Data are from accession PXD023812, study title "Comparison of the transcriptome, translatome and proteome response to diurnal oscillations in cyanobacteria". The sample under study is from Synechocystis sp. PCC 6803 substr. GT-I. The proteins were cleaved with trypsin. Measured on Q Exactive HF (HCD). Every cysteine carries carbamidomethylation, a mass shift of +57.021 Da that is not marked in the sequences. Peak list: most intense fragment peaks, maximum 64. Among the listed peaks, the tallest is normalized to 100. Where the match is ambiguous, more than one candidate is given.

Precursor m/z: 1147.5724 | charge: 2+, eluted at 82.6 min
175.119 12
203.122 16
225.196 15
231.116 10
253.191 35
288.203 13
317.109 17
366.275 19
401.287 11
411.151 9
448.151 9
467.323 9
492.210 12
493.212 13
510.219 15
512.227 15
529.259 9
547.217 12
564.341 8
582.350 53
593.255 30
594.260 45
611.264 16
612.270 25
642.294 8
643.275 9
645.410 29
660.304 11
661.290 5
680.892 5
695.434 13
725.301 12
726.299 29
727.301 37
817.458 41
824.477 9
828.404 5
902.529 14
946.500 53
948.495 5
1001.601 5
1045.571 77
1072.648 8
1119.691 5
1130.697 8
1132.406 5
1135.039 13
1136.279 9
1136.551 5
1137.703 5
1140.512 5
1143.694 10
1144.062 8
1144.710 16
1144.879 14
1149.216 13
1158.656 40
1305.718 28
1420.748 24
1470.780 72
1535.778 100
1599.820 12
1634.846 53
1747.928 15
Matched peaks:
- 175.119: y1
- 288.203: y2
- 401.287: y3
- 645.410: y5
- 817.458: y7
- 946.500: y8
- 1045.571: y9
- 1158.656: y10
- 1305.718: y11
- 1420.748: y12
- 1535.778: y13
- 1634.846: y14
- 1747.928: y15
- 231.116: b2
- 547.217: b5
- 660.304: b6
- 642.294: b6-H2O
- 643.275: b6-NH3
- 203.122: a2
- 317.109: internal SND
- 448.151: internal MSND
Match: VMSNDLVDDFIVEGDMLILR
Conf.: 99%
Other candidates: none
Modifications: none; Calculated monoisotopic mass: 2293.1334 Da; Precursor error: -1.4 ppm; Explained intensity: 46%; Cleavages seen: 14 of 19; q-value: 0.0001; Observed mass: 2293.130 Da; Order not shown by the fragments: V1-M2, S3-D5, G14-D15, M16-L17